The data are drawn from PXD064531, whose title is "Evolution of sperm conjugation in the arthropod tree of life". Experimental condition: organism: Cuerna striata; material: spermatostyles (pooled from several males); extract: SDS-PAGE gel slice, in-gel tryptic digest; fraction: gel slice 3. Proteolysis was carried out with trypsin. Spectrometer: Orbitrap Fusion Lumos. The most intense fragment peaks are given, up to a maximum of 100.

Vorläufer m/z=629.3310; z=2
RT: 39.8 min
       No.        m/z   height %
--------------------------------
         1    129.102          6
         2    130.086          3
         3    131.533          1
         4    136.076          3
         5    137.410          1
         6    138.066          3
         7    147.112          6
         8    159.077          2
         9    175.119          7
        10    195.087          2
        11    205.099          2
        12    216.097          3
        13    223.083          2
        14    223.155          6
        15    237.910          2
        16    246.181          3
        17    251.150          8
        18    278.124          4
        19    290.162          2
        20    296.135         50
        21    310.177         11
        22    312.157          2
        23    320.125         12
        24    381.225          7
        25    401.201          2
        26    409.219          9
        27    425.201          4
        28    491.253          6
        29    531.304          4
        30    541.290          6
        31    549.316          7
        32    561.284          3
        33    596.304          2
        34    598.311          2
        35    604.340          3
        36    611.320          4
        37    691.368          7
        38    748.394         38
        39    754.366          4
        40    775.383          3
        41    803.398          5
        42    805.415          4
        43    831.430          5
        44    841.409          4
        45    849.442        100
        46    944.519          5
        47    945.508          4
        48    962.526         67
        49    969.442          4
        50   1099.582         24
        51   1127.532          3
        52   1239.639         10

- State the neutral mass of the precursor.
  M = (m/z − 1.00728) × 2 = 1256.647 Da.

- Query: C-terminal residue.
  Arginine, i.e. R.

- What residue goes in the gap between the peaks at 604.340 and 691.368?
  A gap of 87.028 fits serine (S), residue mass 87.032.

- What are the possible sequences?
  1. TGHLTGSIGSTAR (99%)

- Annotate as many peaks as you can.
  175.119 is y1, 491.253 is y5, 604.340 is y6, 691.368 is y7, 748.394 is y8, 849.442 is y9, 962.526 is y10, 1099.582 is y11, 159.077 is b2, 296.135 is b3, 409.219 is b4, 831.430 is y9-H2O, 944.519 is y10-H2O, 945.508 is y10-NH3, 541.290 is y11-H2O++, 278.124 is b3-H2O, 381.225 is a4, 195.087 is int(GH), 223.155 is int(HL-CO), 251.150 is int(HL)

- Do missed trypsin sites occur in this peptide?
  Zero missed sites.